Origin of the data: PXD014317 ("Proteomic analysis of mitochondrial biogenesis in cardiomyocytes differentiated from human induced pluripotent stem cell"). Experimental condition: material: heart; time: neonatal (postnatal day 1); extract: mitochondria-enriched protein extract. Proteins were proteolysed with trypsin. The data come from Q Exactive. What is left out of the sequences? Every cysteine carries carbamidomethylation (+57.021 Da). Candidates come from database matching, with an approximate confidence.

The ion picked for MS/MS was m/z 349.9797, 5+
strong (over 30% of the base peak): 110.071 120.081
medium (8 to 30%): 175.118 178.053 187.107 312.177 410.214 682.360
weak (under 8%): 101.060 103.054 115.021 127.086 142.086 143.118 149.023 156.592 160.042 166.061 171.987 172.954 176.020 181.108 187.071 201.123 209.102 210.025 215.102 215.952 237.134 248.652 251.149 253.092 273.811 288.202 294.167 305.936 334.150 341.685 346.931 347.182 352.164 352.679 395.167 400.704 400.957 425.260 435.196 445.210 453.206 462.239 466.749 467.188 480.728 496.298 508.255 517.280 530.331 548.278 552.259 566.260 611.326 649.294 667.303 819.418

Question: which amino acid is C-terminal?
The residue is arginine (R).

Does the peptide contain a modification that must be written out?
None.

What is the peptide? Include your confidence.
{"FDVHDVTLHADAIHR": "99%"}

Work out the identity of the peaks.
y1+: 175.118
y2+: 312.177
y2++: 156.592
y3+: 425.260
y4+: 496.298
y4++: 248.652
y5+: 611.326
y6+: 682.360
y6++: 341.685
y7+: 819.418
y7++: 410.214
y7+++: 273.811
y9++: 517.280
y12+++: 462.239
y2-H2O+: 294.167
int(HA-CO): 181.108
int(AD): 187.071
int(DV-CO): 187.107
int(VT): 201.123
int(HA): 209.102
int(DV): 215.102
int(VH): 237.134
int(LH): 251.149
int(HD): 253.092
int(HADA): 395.167
int(HDVT): 453.206
int(DVHD): 467.188
imm. H: 110.071
imm. F: 120.081